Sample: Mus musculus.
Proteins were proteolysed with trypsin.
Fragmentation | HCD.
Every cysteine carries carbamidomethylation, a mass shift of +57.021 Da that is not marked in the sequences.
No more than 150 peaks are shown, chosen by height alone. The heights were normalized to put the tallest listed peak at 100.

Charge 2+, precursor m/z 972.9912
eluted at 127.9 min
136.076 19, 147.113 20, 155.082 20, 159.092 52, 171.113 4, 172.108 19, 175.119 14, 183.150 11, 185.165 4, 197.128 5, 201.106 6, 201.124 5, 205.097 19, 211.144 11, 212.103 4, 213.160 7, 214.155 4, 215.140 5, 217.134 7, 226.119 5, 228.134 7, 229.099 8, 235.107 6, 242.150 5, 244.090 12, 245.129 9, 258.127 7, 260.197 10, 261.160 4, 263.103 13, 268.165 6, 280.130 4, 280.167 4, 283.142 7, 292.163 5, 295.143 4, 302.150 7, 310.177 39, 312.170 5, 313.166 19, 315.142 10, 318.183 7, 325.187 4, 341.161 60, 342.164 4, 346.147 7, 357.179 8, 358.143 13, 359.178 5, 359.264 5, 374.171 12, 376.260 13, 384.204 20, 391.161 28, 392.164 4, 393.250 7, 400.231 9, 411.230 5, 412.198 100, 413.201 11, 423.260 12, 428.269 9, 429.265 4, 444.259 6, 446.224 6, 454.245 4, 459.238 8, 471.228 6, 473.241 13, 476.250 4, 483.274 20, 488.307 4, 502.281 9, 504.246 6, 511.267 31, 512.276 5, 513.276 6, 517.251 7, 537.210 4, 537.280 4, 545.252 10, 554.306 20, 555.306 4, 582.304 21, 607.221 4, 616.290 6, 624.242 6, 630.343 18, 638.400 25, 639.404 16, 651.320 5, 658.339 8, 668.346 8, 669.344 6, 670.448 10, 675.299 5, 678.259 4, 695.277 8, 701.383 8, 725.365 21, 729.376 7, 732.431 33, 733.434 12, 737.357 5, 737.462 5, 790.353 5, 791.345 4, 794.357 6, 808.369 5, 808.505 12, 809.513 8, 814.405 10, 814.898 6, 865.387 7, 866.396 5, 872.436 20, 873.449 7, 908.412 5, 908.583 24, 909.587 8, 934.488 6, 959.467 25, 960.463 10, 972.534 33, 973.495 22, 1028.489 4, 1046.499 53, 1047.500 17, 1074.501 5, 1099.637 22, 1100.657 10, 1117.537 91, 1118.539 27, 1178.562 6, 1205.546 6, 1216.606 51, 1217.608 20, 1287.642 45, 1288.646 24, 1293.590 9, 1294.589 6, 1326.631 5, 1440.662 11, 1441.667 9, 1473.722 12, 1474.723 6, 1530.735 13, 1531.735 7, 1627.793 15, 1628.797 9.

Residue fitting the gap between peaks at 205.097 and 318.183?
Subtraction gives 113.086, which matches the residue mass of leucine or isoleucine (L/I) (113.084).

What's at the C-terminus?
Lysine, written K.

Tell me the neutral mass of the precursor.
1943.968 Da = 2 × (m/z − 1.00728).

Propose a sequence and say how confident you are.
FGLPGWAVASSFGNMIYK - very high, 99%

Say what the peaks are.
136.076: imm. Y
147.113: y1
159.092: imm. W
205.097: b2
242.150: internal-AVA
268.165: internal-GLP
292.163: y2-H2O
310.177: y2
318.183: b3
325.187: internal-GLPG
341.161: internal-PGW
342.164: internal-PGW M+1
359.178: internal-NMI
412.198: internal-PGWA
413.201: internal-PGWA M+1
423.260: y3
454.245: b5-H2O
511.267: internal-PGWAV
512.276: internal-PGWAV M+1
537.280: y4-NH3
554.306: y4
555.306: y4 M+1
582.304: internal-PGWAVA
630.343: a6
651.320: y5-NH3
658.339: b6
668.346: y5
669.344: y5 M+1
701.383: a7
725.365: y6
729.376: b7
814.405: y15 2+
872.436: y7
959.467: y8
960.463: y8 M+1
1028.489: y9-H2O
1046.499: y9
1047.500: y9 M+1
1117.537: y10
1118.539: y10 M+1
1216.606: y11
1217.608: y11 M+1
1287.642: y12
1288.646: y12 M+1
1473.722: y13
1474.723: y13 M+1
1530.735: y14
1531.735: y14 M+1
1627.793: y15
1628.797: y15 M+1

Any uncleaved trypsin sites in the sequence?
Missed cleavages: none.

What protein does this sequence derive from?
Pantothenate kinase 3 (Pank3, Q8R2W9), residues 261 to 278.

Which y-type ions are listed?
y1, y2, y3, y4, y5, y6, y7, y8, y9, y10, y11, y12, y13, y14 and y15.

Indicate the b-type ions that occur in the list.
b2, b3, b6 and b7.